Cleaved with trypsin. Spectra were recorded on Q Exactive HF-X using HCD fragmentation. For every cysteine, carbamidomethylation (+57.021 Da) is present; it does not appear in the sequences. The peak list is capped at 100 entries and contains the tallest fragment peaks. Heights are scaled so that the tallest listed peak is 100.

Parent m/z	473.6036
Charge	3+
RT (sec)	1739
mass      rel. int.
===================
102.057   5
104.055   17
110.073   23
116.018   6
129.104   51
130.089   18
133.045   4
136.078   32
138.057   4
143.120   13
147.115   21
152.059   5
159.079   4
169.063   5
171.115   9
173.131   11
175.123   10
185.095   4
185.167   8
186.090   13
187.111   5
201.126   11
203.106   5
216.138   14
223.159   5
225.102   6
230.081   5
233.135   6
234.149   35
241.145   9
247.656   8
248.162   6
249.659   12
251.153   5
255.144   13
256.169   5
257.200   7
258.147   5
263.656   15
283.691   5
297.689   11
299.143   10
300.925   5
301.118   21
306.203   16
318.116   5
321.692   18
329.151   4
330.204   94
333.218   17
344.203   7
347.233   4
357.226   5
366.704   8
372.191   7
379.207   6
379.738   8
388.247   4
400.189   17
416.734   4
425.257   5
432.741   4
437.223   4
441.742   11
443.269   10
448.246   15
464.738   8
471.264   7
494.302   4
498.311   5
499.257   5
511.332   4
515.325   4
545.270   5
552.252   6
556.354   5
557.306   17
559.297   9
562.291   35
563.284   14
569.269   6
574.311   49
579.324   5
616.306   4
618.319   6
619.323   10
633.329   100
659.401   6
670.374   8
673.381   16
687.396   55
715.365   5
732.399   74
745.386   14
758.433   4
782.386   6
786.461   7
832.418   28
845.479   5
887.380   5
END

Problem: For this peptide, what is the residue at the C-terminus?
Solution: Lysine (K).

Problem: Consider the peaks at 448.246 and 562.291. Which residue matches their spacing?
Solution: Difference 114.045, in line with asparagine (N) (residue mass 114.043).

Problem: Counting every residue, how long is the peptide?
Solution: Length: 13 residues.

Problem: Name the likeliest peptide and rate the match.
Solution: KKADMIVANDVSK
P(correct): 90%

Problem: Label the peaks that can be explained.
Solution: 104.055 imm M, 129.104 b2^2, 130.089 y1-NH3, 143.120 int VA-CO, 147.115 y1, 171.115 int VA, 186.090 int AN, 187.111 int VS, 216.138 y2-H2O, 230.081 int ND, 234.149 y2, 257.200 b2, 301.118 int AND, 318.116 int ADM, 329.151 int NDV, 333.218 y3, 344.203 b6^2, 366.704 y7^2, 400.189 int VAND, 425.257 b4-H2O, 443.269 b4, 448.246 y4, 545.270 y5-NH3, 562.291 y5, 574.311 b5, 616.306 y6-NH3, 633.329 y6, 659.401 a6, 670.374 b6-NH3, 687.396 b6, 732.399 y7, 786.461 b7, 845.479 y8

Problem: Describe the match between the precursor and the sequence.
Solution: Calculated m/z: 473.5939; error: +20.5 ppm.